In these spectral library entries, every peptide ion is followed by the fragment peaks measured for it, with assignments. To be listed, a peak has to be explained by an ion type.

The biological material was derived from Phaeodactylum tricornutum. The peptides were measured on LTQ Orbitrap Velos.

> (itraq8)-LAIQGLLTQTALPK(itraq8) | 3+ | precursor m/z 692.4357
[
101.071	3 [imm Q],
173.092	2 [int(TA)],
186.087	3 [int(QG)],
212.103	8 [int(TQ-H2O)],
215.139	4 [int(LT)],
230.113	10 [int(TQ)],
242.150	1 [int(IQ)],
274.687	13 [y(2)²⁺],
305.216	3 [tag ion],
313.150	13 [int(TQT-H2O)],
331.161	3 [int(TQT)],
418.293	9 [b(1)],
451.315	15 [y(1)],
489.331	11 [b(2)],
548.367	100 [y(2)],
602.414	17 [b(3)],
661.452	13 [y(3)],
702.478	1 [a(4)],
730.473	16 [b(4)],
732.489	14 [y(4)],
787.495	39 [b(5)],
833.537	12 [y(5)],
872.585	5 [a(6)],
900.579	45 [b(6)],
944.568	3 [y(6)-NH3],
961.599	2 [y(6)],
1013.663	33 [b(7)],
1062.643	3 [y(7)],
1096.705	7 [b(8)-H2O],
1114.711	11 [b(8)],
1214.779	1 [a(9)],
1242.773	3 [b(9)],
1396.846	2 [b(11)-H2O]
]
Conf.: very strong

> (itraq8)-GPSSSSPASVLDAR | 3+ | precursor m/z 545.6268
[
175.119	36 [y(1)],
246.156	66 [y(2)],
305.214	10 [tag ion],
361.184	7 [y(3)],
362.232	21 [b(1)],
405.724	5 [y(8)-H2O²⁺],
474.266	18 [y(4)],
528.305	10 [b(3)-H2O],
573.336	18 [y(5)],
583.311	5 [int(PASVLD)],
615.340	11 [b(4)-H2O],
633.349	14 [b(4)],
660.367	74 [y(6)],
702.370	28 [b(5)-H2O],
720.384	11 [b(5)],
731.404	43 [y(7)],
779.416	8 [a(6)],
789.403	25 [b(6)-H2O],
807.411	24 [b(6)],
828.458	100 [y(8)],
915.489	10 [y(9)]
]
Conf.: very strong

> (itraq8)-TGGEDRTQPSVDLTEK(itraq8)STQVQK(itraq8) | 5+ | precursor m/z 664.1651
[
101.071	8 [imm Q],
102.055	4 [imm E],
228.135	6 [int(QV)],
290.190	4 [y(2)²⁺],
339.725	4 [y(3)²⁺],
399.188	9 [int(PSVD)],
451.313	47 [y(1)],
561.363	6 [y(2)-H2O],
562.344	35 [y(2)-NH3],
575.291	52 [b(8)²⁺],
579.372	36 [y(2)],
658.329	10 [b(10)-H2O²⁺],
667.334	21 [b(10)²⁺],
678.441	24 [y(3)],
713.938	8 [y(7)²⁺],
716.868	15 [b(11)²⁺],
774.383	100 [b(12)²⁺],
775.081	38 [b(16)³⁺],
778.462	5 [y(8)²⁺],
789.478	6 [y(4)-NH3],
804.092	11 [b(17)³⁺],
806.502	7 [y(4)],
828.986	11 [y(9)²⁺],
830.926	26 [b(13)²⁺],
837.776	8 [b(18)³⁺],
838.109	13 [b(18)³⁺+i],
872.442	15 [b(14)-H2O²⁺],
880.461	40 [b(19)³⁺],
881.447	10 [b(14)²⁺],
907.542	4 [y(5)],
913.483	5 [b(20)³⁺],
913.819	10 [b(20)³⁺+i],
943.036	5 [y(11)²⁺],
945.969	10 [b(15)²⁺]
]
Conf.: very strong

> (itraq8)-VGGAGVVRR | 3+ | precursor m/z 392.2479
[
112.087	23 [imm R-NH3],
129.065	5 [int(GA)],
129.102	8 [int(GV-CO)],
157.097	9 [int(GV)],
175.118	100 [y(1)],
215.646	10 [y(3)²⁺],
293.690	12 [y(5)²⁺],
305.206	24 [tag ion],
314.193	7 [y(2)-NH3],
331.224	7 [y(2)],
357.719	16 [y(7)²⁺],
376.277	12 [a(1)],
386.231	57 [y(8)²⁺],
404.277	25 [b(1)],
413.260	49 [y(3)-NH3],
430.286	15 [y(3)],
461.302	17 [b(2)],
518.319	50 [b(3)],
569.349	48 [y(5)-NH3],
586.377	13 [y(5)],
646.379	39 [b(5)],
697.410	14 [y(7)-NH3],
714.426	21 [y(7)],
745.444	9 [b(6)],
754.432	48 [y(8)-NH3],
771.457	21 [y(8)],
772.450	12 [y(8)+i]
]
Conf.: very strong

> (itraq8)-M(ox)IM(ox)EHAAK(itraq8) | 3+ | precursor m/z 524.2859
[
110.071	41 [imm H],
305.215	7 [tag ion],
365.728	19 [y(4)²⁺],
451.315	23 [y(1)],
452.244	13 [b(1)],
489.736	19 [b(5)²⁺],
501.331	4 [b(2)-CH4SO],
502.955	100 [p-CH4SO³⁺],
522.353	42 [y(2)],
537.336	5 [a(2)],
565.330	10 [b(2)],
593.389	45 [y(3)],
648.365	8 [b(3)-CH4SO],
730.455	4 [y(4)],
777.411	18 [b(4)-CH4SO],
841.406	6 [b(4)],
842.398	4 [b(4)+i],
859.495	5 [y(5)]
]
Conf.: very strong